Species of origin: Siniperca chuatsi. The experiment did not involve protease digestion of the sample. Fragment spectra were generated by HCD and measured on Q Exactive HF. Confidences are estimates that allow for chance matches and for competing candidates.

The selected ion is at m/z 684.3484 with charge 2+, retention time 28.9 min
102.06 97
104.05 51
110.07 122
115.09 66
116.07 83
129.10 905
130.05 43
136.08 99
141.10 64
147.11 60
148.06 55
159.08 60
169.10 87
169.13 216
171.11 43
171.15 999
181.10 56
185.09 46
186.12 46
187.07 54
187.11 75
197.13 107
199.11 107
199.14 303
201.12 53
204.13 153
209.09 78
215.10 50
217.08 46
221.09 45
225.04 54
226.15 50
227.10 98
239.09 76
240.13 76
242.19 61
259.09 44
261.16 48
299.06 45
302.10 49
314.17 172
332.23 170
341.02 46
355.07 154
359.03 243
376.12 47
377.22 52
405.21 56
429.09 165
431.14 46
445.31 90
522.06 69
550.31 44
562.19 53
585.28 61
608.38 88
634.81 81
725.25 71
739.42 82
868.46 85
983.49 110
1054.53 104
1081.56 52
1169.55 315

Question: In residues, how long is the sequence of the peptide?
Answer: The peptide has 12 residues.

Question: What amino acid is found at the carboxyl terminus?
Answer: K (lysine).

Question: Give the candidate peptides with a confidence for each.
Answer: VVDADEMYLKGK (0.99)

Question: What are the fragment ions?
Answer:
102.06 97 immonium E
104.05 51 immonium M
110.07 122 ?
115.09 66 ?
116.07 83 ?
129.10 905 y1-H2O
130.05 43 ?
136.08 99 immonium Y
141.10 64 ?
147.11 60 y1
148.06 55 ?
159.08 60 internal DA-CO
169.10 87 ?
169.13 216 ?
171.11 43 ?
171.15 999 a2
181.10 56 ?
185.09 46 ?
186.12 46 y2-H2O
187.07 54 internal DA
187.11 75 y2-NH3
197.13 107 ?
199.11 107 ?
199.14 303 b2
201.12 53 ?
204.13 153 y2
209.09 78 ?
215.10 50 internal VD
217.08 46 ?
221.09 45 ?
225.04 54 ?
226.15 50 ?
227.10 98 ?
239.09 76 ?
240.13 76 ?
242.19 61 internal LK
259.09 44 ?
261.16 48 ?
299.06 45 ?
302.10 49 internal DAD
314.17 172 b3
332.23 170 y3
341.02 46 ?
355.07 154 ?
359.03 243 ?
376.12 47 internal DEM
377.22 52 ?
405.21 56 ?
429.09 165 ?
431.14 46 internal DADE
445.31 90 y4
522.06 69 ?
550.31 44 ?
562.19 53 ?
585.28 61 y10^2
608.38 88 y5
634.81 81 y11^2
725.25 71 ?
739.42 82 y6
868.46 85 y7
983.49 110 y8
1054.53 104 y9
1081.56 52 ?
1169.55 315 y10

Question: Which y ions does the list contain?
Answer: y1, y2, y3, y4, y5, y6, y7, y8, y9, y10 and y11.